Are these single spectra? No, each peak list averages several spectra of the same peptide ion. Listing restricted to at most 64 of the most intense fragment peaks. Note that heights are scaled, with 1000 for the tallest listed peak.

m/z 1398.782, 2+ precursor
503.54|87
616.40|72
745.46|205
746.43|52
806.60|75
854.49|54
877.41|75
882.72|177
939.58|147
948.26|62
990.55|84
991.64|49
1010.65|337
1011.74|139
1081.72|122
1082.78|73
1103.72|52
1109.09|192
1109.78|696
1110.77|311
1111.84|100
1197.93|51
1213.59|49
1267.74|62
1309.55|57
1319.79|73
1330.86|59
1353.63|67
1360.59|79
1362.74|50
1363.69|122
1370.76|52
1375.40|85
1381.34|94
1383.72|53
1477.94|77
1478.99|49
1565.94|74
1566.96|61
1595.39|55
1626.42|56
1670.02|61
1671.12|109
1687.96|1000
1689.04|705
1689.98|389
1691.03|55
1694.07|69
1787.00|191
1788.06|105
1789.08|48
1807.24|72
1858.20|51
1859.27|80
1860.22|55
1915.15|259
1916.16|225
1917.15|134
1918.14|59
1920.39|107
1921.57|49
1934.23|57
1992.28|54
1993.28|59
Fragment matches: 806.60 -> y7, 877.41 -> y8 +A, 990.55 -> y9 +L, 1103.72 -> y10 +L, 1330.86 -> y12 +VQ, 1477.94 -> y13 +F, 1687.96 -> y15 +PI, 1787.00 -> y16 +V, 1858.20 -> y17 +A, 1915.15 -> y18 +G, 503.54 -> b2 +(+304.21)-VV, 745.46 -> b4 +IE, 882.72 -> b5 +H, 939.58 -> b6 +G, 1010.65 -> b7 +A, 1109.78 -> b8 +V, 1319.79 -> b10 +PI, 1565.94 -> b12 +FV, 1694.07 -> b13 +Q, 1807.24 -> b14 +L, 1920.39 -> b15 +L, 1213.59 -> y11-H2O, 1670.02 -> y15-H2O, 854.49 -> a5, 1081.72 -> a8, 746.43 -> b4 13C, 991.64 -> y9 13C, 1011.74 -> b7 13C, 1110.77 -> b8 13C, 1478.99 -> y13 13C, 1566.96 -> b12 13C, 1689.04 -> y15 13C, 1788.06 -> y16 13C, 1916.16 -> y18 13C, 1921.57 -> b15 13C
ID: (+304.21)-VVIEHGAVPIFVQLLASQSDDVR
Confidence in the match: very high, 99%
Could also be: none
Calculated monoisotopic mass: 2795.5488 Da
Share of listed intensity explained: 71%
Taxon: Arabidopsis thaliana
Order not fixed by the main ion series: V1-V2, I3-E4, P9-I10, S17-R23

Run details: The material is from Arabidopsis thaliana. Note that fragmentation was by CID. Low-resolution MS/MS; allow 0.5 m/z on fragment masses.